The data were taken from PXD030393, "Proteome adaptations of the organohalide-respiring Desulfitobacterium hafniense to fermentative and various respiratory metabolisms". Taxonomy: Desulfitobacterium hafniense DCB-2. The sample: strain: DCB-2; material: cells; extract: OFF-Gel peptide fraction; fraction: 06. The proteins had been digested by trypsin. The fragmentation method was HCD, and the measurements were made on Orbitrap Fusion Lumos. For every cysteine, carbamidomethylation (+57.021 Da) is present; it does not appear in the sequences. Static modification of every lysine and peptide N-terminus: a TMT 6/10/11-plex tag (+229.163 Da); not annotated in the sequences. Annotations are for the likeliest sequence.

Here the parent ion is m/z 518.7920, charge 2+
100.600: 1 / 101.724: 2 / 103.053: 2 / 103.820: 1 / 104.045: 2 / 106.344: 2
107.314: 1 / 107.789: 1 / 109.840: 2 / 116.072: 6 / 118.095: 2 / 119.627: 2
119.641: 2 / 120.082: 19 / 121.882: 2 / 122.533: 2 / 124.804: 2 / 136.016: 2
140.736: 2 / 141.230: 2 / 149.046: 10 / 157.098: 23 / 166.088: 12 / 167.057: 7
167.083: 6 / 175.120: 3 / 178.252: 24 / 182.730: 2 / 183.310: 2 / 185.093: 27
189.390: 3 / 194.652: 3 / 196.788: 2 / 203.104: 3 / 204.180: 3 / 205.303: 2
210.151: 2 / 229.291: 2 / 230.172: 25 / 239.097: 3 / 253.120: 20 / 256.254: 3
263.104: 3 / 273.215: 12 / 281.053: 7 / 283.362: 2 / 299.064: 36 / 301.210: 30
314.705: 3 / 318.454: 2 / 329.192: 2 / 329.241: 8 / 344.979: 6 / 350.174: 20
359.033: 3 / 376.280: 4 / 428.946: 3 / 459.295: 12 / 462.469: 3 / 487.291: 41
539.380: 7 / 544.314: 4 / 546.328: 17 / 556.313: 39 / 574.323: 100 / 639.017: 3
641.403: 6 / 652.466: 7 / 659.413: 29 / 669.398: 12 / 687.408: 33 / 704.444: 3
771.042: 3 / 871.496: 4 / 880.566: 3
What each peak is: {"166.088": "y1", "253.120": "y2", "350.174": "y3", "301.210": "b1", "487.291": "b2", "574.323": "b3", "687.408": "b4", "871.496": "b6", "556.313": "b3-H2O", "669.398": "b4-H2O", "273.215": "a1", "459.295": "a2", "546.328": "a3", "659.413": "a4", "157.098": "int PS-CO", "167.083": "int PS-H2O", "185.093": "int PS", "120.082": "imm. F", "230.172": "cleaved tag"}
Matches: {"AWSLPSF": "high, 98%"}
Formula: C48[13C]4H74N9[15N]O12
Monoisotopic mass: 1035.5592 Da
Share of listed intensity explained: 68%
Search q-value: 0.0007
Protein: Cell divisionFtsK/SpoIIIE (Dhaf_2954, B8FYQ4)
Position in protein: 395-401
Taxon: Desulfitobacterium hafniense
Order not shown by the fragments: none